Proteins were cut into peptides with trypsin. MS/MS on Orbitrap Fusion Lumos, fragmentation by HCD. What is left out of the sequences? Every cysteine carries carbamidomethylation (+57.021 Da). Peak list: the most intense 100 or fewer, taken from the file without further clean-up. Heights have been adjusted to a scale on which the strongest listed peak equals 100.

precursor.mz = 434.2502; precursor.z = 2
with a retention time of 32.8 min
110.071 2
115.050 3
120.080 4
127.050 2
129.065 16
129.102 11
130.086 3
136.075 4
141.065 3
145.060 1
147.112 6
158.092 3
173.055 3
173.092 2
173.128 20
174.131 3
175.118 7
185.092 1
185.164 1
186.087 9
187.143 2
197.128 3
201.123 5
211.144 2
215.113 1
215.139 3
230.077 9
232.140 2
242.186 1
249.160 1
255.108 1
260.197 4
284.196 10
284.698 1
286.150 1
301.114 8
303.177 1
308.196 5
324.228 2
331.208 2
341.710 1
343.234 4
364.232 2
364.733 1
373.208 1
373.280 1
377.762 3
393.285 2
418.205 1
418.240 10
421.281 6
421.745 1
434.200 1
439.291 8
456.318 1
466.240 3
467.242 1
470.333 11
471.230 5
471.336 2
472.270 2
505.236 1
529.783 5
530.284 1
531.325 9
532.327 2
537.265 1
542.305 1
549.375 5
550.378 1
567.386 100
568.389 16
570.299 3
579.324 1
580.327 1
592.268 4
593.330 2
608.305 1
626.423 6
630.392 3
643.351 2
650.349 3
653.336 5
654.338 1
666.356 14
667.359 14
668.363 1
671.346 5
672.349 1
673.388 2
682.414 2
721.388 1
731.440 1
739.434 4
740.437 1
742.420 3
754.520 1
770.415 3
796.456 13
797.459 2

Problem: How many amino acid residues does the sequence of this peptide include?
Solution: Its length is 9 residues.

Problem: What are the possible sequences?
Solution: AGGDPPLLK
Est. probability: 99%

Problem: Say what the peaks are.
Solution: 567.386 y(5); 129.065 b(2); 568.389 y(5) M+1; 796.456 y(8); 129.102 y(1)-H2O; 470.333 y(4); 284.196 y(5)++; 186.087 b(3); 230.077 internal GGD; 301.114 b(4); 147.112 y(1); 421.281 internal PPLL; 308.196 internal PPL; 739.434 y(7); 260.197 y(2); 158.092 a(3); 130.086 y(1)-NH3; 173.055 internal GD; 115.050 internal GG; 797.459 y(8) M+1; 211.144 internal PL; 682.414 y(6); 324.228 internal PLL; 471.336 y(4) M+1; 145.060 internal GD-CO; 341.710 y(6)++; 608.305 b(7); 373.280 y(3); 242.186 y(2)-H2O; 284.698 y(5)++ M+1; 740.437 y(7) M+1; 721.388 b(8)